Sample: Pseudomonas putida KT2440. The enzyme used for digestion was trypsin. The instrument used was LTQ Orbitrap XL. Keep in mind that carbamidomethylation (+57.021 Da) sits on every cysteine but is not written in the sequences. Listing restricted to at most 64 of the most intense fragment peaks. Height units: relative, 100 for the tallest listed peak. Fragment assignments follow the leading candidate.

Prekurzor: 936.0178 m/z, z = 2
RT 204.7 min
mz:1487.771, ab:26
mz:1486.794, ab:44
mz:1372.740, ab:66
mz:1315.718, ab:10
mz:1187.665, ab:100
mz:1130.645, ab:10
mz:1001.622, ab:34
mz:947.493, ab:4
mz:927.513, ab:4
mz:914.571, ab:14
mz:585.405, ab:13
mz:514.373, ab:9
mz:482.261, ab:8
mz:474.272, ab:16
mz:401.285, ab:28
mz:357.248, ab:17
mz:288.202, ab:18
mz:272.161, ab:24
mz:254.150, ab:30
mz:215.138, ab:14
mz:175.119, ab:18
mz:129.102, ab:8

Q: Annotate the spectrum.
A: 175.119: y1, 215.138: b2, 254.150: b3-H2O, 272.161: b3, 288.202: y2, 401.285: y3, 482.261: b5-NH3, 514.373: y4, 585.405: y5, 914.571: y8, 927.513: parent-NH3++, 1130.645: y10, 1187.665: y11, 1315.718: y12, 1372.740: y13, 1486.794: y14

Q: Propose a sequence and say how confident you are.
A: ITGLNGQGESSELALLLR
Probability correct: 0.99